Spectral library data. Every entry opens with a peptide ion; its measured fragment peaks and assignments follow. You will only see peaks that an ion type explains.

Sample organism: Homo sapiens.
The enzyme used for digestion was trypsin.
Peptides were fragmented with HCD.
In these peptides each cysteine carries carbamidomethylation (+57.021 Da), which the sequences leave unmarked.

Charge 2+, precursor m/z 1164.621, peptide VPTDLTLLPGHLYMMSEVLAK
147.115:4 [y1]
197.128:4 [b2]
218.150:7 [y2]
296.124:5 [PTD-H2O internal]
310.212:4 [LTL-H2O internal]
314.134:28 [PTD internal]
328.222:5 [LTL internal]
331.233:9 [y3]
413.202:12 [b4]
427.219:25 [PTDL internal]
430.302:7 [y4]
498.292:10 [a5]
526.286:10 [b5]
528.266:13 [PTDLT internal]
568.285:3 [PGHLY internal]
609.324:15 [b6-H2O]
627.334:11 [b6]
641.350:24 [PTDLTL internal]
646.375:5 [y6]
699.329:5 [PGHLYM internal]
712.423:9 [a7]
722.408:19 [b7-H2O]
738.368:6 [y13(2+)]
740.418:20 [b7]
777.416:5 [y7]
794.916:4 [y14(2+)]
825.507:7 [a8]
835.492:12 [b8-H2O]
853.502:20 [b8]
908.454:6 [y8]
940.964:6 [b17-H2O(2+)]
949.971:7 [b17(2+)]
1071.522:7 [y9]
1115.087:4 [y20(2+)]
1155.617:4 [parent-H2O(2+)]
1184.604:6 [y10]
1321.670:5 [y11]
1378.687:4 [y12]
1457.729:3 [y13-H2O]
1475.737:100 [y13]
1588.821:17 [y14]
1701.902:6 [y15]
1802.947:5 [y16]
Match probability: 0.99

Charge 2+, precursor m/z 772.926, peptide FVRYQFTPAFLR
120.081:50 [imm F]
136.076:44 [imm Y]
158.092:9 [y1-NH3]
175.119:100 [y1]
219.150:35 [a2]
261.159:7 [FL internal]
271.178:12 [y2-NH3]
288.204:8 [y2]
375.244:7 [a3]
386.220:17 [b3-NH3]
403.245:47 [b3]
418.245:11 [y3-NH3]
586.339:11 [y5-NH3]
603.362:32 [y5]
704.407:16 [y6]
764.420:15 [parent-NH3(2+)]
851.476:31 [y7]
942.490:11 [b7]
979.532:28 [y8]
1110.568:31 [b9]
1142.608:41 [y9]
1257.644:11 [b10]
1370.732:30 [b11]
Match probability: 0.99

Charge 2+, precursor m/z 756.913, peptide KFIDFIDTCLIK
120.081:47 [imm F]
129.102:100 [y1-H2O]
130.086:9 [y1-NH3]
133.043:5 [imm C(cam)]
147.113:36 [y1]
259.145:5 [b2-NH3]
260.196:10 [y2]
276.170:6 [b2]
371.242:8 [b3-H2O]
389.253:10 [b3]
431.222:5 [b7-H2O(2+)]
562.266:5 [b9-NH3(2+)]
610.327:6 [y10-H2O(2+)]
634.358:10 [y5]
749.388:10 [y6]
862.467:11 [y7]
1009.539:7 [y8]
1124.573:35 [y9]
1237.649:35 [y10]
1384.713:8 [y11]
Match probability: 0.99

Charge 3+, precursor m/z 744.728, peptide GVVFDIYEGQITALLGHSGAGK
120.081:35 [imm F]
129.102:73 [a2]
136.075:32 [imm Y]
147.113:7 [y1]
157.097:56 [b2]
186.087:9 [GQ internal]
201.124:14 [DI-CO internal]
204.133:6 [y2]
219.149:20 [VF-CO internal]
229.117:6 [DI internal]
247.143:9 [VF internal]
256.165:71 [b3]
263.102:25 [FD internal]
265.116:13 [YE-CO internal]
293.112:19 [YE internal]
315.129:12 [EGQ internal]
332.190:9 [y4]
350.134:6 [YEG internal]
362.171:39 [VFD internal]
376.186:17 [FDI internal]
419.224:20 [y5]
478.192:13 [YEGQ internal]
556.286:16 [y6]
613.306:59 [y7]
618.341:6 [y13-NH3(2+)]
655.357:13 [y14(2+)]
655.865:14 [y14(2+) isotope]
719.886:16 [y15(2+)]
726.390:39 [y8]
801.417:34 [y16(2+)]
839.474:27 [y9]
857.946:11 [y17(2+)]
910.508:43 [y10]
915.463:18 [y18(2+)]
1011.556:100 [y11]
1124.637:42 [y12]
1235.668:5 [y13-NH3]
1252.707:7 [y13]
1309.713:41 [y14]
1438.759:23 [y15]
Match probability: 0.99

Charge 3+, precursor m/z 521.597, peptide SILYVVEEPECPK
129.103:10 [y1-H2O]
130.086:4 [y1-NH3]
136.075:27 [imm Y]
147.112:12 [y1]
173.128:67 [a2]
199.108:4 [EP-CO internal]
199.180:17 [IL-CO internal]
201.123:34 [b2]
226.155:3 [y2-H2O]
227.102:9 [EP internal]
227.175:4 [IL internal]
229.118:13 [VE internal]
235.144:7 [YV-CO internal]
241.081:9 [EE-H2O internal]
244.165:26 [y2]
249.159:23 [LY-CO internal]
259.092:8 [EE internal]
263.139:8 [YV internal]
277.155:32 [LY internal]
296.196:4 [b3-H2O]
314.207:31 [b3]
315.649:51 [y5(2+)]
376.223:12 [LYV internal]
387.131:27 [PEC internal]
404.196:23 [y3]
449.275:4 [a4]
459.261:11 [b4-H2O]
477.271:20 [b4]
533.238:11 [y4]
548.344:3 [a5]
558.329:8 [b5-H2O]
576.338:11 [b5]
630.290:100 [y5]
741.324:17 [y6-H2O]
759.335:10 [y6]
870.363:8 [y7-H2O]
888.371:24 [y7]
987.441:12 [y8]
1086.512:7 [y9]
Match probability: 0.99